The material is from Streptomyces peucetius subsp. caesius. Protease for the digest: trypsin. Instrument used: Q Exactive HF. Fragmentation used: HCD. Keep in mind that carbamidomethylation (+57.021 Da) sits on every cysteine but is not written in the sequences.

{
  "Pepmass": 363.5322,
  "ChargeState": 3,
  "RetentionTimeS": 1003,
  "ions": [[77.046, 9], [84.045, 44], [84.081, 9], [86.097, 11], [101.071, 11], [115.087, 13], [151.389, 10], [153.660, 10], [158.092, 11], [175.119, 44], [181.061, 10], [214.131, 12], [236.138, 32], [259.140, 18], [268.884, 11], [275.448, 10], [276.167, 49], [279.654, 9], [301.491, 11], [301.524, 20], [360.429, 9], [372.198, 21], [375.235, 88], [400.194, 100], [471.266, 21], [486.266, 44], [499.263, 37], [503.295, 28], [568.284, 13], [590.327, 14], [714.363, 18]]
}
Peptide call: GRGEVSQVTR
Certainty: very strong, 99%
Mods: none
Molecular formula: C43H77N17O16
Calculated monoisotopic mass: 1087.5734 Da
Precursor error: +1.2 ppm
Bonds covered: 7 of 9
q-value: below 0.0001
Protein's organism: Streptomyces peucetius
Observed mass: 1087.575 Da
Matched peaks:
- E-H2O immonium, 84.05
- Q immonium, 101.07
- y1-NH3, 158.09
- y1, 175.12
- b2, 214.13
- y2-NH3, 259.14
- y2, 276.17
- a4, 372.20
- y3, 375.24
- b4, 400.19
- a5, 471.27
- y4-NH3, 486.27
- b5, 499.26
- y4, 503.30
- b6-H2O, 568.28
- y5, 590.33